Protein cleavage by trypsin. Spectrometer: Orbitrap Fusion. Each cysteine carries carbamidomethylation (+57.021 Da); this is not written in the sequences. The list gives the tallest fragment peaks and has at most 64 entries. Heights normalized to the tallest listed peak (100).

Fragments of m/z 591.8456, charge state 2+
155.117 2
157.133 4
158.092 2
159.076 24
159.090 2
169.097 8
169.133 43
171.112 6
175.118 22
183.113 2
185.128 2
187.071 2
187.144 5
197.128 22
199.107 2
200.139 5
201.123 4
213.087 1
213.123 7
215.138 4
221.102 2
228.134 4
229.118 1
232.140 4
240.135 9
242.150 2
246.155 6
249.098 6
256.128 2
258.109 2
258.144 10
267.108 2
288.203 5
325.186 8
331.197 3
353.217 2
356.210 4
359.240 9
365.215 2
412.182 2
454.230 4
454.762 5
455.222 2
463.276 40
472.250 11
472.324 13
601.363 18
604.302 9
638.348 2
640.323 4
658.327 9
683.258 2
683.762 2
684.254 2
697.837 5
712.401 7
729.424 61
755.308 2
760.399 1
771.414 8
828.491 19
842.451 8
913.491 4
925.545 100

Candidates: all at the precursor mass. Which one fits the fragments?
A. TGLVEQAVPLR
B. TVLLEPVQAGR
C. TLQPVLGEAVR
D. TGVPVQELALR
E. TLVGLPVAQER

It is D, TGVPVQELALR. How many b and y ions does each candidate match? 3 for A, 3 for B, 2 for C, 12 for D and 2 for E.

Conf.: confident
Fragment annotation: int LA-28 157.133, y(1)-17 158.092, b(2) 159.076, int VP-28 169.133, y(1) 175.118, int LA 185.128, int VP 197.128, int VQ-28 200.139, int VQ 228.134, b(3)-18 240.135, int QE 258.109, b(3) 258.144, y(2) 288.203, int PVQ 325.186, int GVPV 353.217, y(6)-18^2+ 356.210, y(3) 359.240, y(6)^2+ 365.215, int PVQE 454.230, y(8)-17^2+ 454.762, y(8)^2+ 463.276, y(4) 472.324, y(5) 601.363, int PVQELA 638.348, y(6)-17 712.401, y(6) 729.424, y(7) 828.491, y(8) 925.545